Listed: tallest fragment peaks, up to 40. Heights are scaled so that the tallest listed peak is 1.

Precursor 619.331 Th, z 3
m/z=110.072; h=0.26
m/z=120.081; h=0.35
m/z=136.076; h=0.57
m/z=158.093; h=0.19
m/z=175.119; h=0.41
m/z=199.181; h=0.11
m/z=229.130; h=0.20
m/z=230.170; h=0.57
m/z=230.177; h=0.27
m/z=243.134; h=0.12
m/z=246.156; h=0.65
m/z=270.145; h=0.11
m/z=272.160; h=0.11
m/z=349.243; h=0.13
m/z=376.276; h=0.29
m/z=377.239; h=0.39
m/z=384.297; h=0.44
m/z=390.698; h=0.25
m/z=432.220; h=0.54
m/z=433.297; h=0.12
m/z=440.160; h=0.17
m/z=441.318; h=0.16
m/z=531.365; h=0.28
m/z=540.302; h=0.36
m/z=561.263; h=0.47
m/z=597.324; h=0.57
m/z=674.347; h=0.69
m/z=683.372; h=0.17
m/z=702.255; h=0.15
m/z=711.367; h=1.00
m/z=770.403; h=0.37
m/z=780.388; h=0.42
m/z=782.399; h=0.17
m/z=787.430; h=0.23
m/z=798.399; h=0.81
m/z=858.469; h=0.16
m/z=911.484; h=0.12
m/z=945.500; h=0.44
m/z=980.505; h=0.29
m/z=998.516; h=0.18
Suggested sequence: (tmt)-FYGNSLSAILEGEAR [near certain, 99%]
Modifications: a TMT 6/10/11-plex tag on the N-terminus
Calculated monoisotopic mass: 1854.9679 Da
Share of listed intensity explained: 79%
Backbone bonds with an ion: 13 of 14
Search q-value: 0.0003
From protein: Oxysterol-binding protein-related protein 8 (OSBPL8, Q9BZF1)
Species: Homo sapiens
Order not shown by the fragments: G12-E13
Assignments:
imm F 120.08
imm Y 136.08
y1-NH3 158.09
y1 175.12
y2-NH3 229.13
whole tag 230.17
LE internal 243.13
y2 246.16
LSA internal 272.16
a1 349.24
b1 377.24
y4 432.22
b2 540.30
y5 561.26
b3 597.32
y6 674.35
a4 683.37
b4 711.37
y7-NH3 770.40
b5-H2O 780.39
y7 787.43
b5 798.40
y8 858.47
b6 911.48
y9 945.50
b7-H2O 980.51
b7 998.52

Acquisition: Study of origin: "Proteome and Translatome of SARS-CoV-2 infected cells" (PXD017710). Derived from Homo sapiens. Experimental condition: run type: fraction series; material: cells; fraction: 5. The enzyme used for digestion was trypsin. Fragmentation was carried out by HCD, with Q Exactive HF as the instrument.